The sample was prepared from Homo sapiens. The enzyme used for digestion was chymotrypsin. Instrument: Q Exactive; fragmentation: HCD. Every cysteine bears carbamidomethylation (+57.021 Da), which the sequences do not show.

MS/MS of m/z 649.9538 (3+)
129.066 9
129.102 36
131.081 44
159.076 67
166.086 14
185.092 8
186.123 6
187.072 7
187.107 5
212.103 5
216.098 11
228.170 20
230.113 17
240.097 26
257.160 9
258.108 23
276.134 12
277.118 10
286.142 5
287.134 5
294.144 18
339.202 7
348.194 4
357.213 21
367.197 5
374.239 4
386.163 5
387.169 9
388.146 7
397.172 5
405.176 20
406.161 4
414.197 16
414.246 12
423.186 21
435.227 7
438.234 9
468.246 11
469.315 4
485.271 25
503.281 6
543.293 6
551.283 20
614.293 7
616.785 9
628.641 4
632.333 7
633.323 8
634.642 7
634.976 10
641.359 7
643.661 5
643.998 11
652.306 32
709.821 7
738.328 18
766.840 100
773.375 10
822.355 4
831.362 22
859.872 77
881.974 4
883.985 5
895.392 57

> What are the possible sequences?
SAAGEGGDAGRMDTEEARPA
Est. probability: 99%
Also possible: none

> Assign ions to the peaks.
ion	m/z
int. AG	129.07
a2	131.08
b2	159.08
int. GE	187.07
y2	187.11
b3-H2O	212.10
b3	230.11
int. AGE-H2O	240.10
int. AGE	258.11
b4	287.13
y4	414.25
y5	543.29
y11²⁺	616.79
y12²⁺	652.31
y13²⁺	709.82
y14²⁺	738.33
y15²⁺	766.84
y7	773.38
y16-H2O²⁺	822.36
y16²⁺	831.36
y17²⁺	859.87
y18²⁺	895.39

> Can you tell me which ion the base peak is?
m/z 766.840 is due to y15²⁺, that is, the last 15 residues (GGDAGRMDTEEARPA), charge 2+.

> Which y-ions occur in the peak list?
y2, y4, y5, y7, y11, y12, y13, y14, y15, y16, y17 and y18.

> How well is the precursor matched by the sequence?
The theoretical m/z is 649.9536, which gives an error of +0.4 ppm.

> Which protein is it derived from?
RNA-binding protein PNO1 (PNO1, Q9NRX1), residues 36 to 55.